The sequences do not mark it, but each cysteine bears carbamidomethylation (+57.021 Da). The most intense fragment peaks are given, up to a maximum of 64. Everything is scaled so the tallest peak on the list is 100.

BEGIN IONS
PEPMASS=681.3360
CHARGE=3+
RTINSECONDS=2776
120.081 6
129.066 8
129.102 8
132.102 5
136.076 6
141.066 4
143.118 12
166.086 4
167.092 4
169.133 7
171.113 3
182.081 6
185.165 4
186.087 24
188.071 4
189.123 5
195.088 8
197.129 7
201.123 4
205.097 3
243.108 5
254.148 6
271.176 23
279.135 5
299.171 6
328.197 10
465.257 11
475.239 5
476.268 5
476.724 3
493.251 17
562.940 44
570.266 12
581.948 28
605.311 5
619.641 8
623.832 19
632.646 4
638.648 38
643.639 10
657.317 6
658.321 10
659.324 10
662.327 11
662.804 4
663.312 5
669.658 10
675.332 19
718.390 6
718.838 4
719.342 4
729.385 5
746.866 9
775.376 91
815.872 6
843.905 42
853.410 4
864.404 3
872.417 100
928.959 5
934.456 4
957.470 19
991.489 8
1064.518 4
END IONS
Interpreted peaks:
132.102 y1
189.123 y2
476.268 y4
605.311 y5
718.390 y6
991.489 y9
623.832 y11^2+
746.866 y13^2+
775.376 y14^2+
843.905 y15^2+
872.417 y16^2+
928.959 y17^2+
619.641 y17^3+
957.470 y18^2+
638.648 y18^3+
662.327 y19^3+
129.066 b2
186.087 b3
299.171 b4
493.251 b6
476.724 b10^2+
662.804 b14^2+
719.342 b15^2+
171.113 y2-H2O
475.239 b6-H2O
853.410 b17-NH3^2+
271.176 a4
465.257 a6
675.332 parent-H2O^3+
167.092 int GH-CO
195.088 int GH
Proposed peptides:
#1 GAGLGHGMDRVGSEIERMGL (99%)
Modified residues: none
Molecular formula: C83H140N28O28S2
Calculated mass: 2040.9833 Da
Cleavages seen: 15 of 19
Source protein: Heterogeneous nuclear ribonucleoprotein M (HNRNPM, P52272)
Neutral mass: 2040.986 Da
Peptide ends: one end was not made by the enzyme
Residues the ladder does not order: M8-D9, G12-E14, R17-M18

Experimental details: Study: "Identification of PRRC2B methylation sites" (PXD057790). Sampled organism(s): Homo sapiens. Experimental condition: strain: HEK 293T; extract: chymotrypsin digest. The protein sample was treated with chymotrypsin for digestion. Peptides were fragmented with HCD and the spectra were recorded on Q Exactive.